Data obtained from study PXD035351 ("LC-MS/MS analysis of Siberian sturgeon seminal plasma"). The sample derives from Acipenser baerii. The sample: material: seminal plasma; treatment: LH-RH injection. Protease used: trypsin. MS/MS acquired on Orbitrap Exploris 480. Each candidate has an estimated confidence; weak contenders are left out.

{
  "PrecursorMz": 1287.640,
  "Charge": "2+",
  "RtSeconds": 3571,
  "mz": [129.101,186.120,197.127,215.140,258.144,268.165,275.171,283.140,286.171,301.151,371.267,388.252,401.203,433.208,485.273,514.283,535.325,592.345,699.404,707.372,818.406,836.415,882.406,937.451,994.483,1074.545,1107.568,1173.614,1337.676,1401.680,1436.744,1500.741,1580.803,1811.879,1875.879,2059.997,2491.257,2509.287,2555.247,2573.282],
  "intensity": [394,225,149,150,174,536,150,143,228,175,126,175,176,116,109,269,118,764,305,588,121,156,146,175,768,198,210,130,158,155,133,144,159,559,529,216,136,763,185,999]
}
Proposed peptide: ITALDGKPYDVM[Oxidation]FIGTEN[Deamidated]GFLQK (0.98)
Modifications: oxidation on M12 and deamidation on N18
Molecular formula: C117H180N26O37S
Theoretical neutral mass: 2573.2723 Da
Matched intensity: 69%
Neutral mass: 2573.265 Da
Annotation: {"y1-H2O+": 129.101, "b2-H2O+": 197.127, "b2+": 215.140, "y2-NH3+": 258.144, "b3-H2O+": 268.165, "y2+": 275.171, "int(DGK)": 301.151, "y3+": 388.252, "int(TALD)": 401.203, "int(N[Deamidated]GFL)": 433.208, "b5+": 514.283, "y4+": 535.325, "y5+": 592.345, "b7+": 699.404, "y6+": 707.372, "y7-H2O+": 818.406, "y7+": 836.415, "y9+": 994.483, "b10+": 1074.545, "y10+": 1107.568, "b11+": 1173.614, "y12-CH4SO+": 1337.676, "y12+": 1401.680, "y13-CH4SO+": 1436.744, "y13+": 1500.741, "b14+": 1580.803, "y16-CH4SO+": 1811.879, "y16+": 1875.879}